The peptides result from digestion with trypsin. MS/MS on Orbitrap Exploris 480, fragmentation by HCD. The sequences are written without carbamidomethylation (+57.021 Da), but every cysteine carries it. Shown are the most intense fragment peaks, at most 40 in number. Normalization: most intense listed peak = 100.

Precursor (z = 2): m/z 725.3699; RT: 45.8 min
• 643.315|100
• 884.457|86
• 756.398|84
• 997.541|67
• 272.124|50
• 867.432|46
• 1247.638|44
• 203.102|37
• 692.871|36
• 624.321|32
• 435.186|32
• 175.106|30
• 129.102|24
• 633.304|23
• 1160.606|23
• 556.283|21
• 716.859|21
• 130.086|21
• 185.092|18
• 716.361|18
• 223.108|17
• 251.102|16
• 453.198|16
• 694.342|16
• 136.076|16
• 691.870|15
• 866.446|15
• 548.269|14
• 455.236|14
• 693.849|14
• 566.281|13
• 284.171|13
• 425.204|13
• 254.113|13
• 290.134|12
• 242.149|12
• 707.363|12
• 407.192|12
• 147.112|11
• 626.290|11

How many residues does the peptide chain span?
Residue count: 13.

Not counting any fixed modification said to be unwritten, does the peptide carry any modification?
Modifications to report: none.

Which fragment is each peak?
- 147.112: y1+ +K
- 284.171: y2+ +H
- 455.236: y4+ +GN
- 556.283: y5+ +T
- 643.315: y6+ +S
- 756.398: y7+ +I
- 884.457: y8+ +Q
- 997.541: y9+ +L
- 1160.606: y10+ +Y
- 1247.638: y11+ +S
- 624.321: y11++
- 203.102: b2+ +TT
- 290.134: b3+ +S
- 453.198: b4+ +Y
- 566.281: b5+ +L
- 694.342: b6+ +Q
- 129.102: y1-H2O+
- 130.086: y1-NH3+
- 626.290: y6-NH3+
- 866.446: y8-H2O+
- 867.432: y8-NH3+
- 185.092: b2-H2O+
- 272.124: b3-H2O+
- 435.186: b4-H2O+
- 548.269: b5-H2O+
- 175.106: a2+
- 425.204: a4+
- 716.361: p-H2O++
- 716.859: p-NH3++
- 223.108: internal SY-CO
- 242.149: internal LQ
- 251.102: internal SY
- 136.076: imm(Y)

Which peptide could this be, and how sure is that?
TTSYLQISTGNHK (prob. 95%)

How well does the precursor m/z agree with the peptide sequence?
That is an error of -0.5 ppm, since the calculated m/z is 725.3703.

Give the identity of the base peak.
m/z 643.315 is identified as y6+, representing the last 6 residues (STGNHK), charge 1+.

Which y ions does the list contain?
y1, y2, y4, y5, y6, y7, y8, y9, y10 and y11.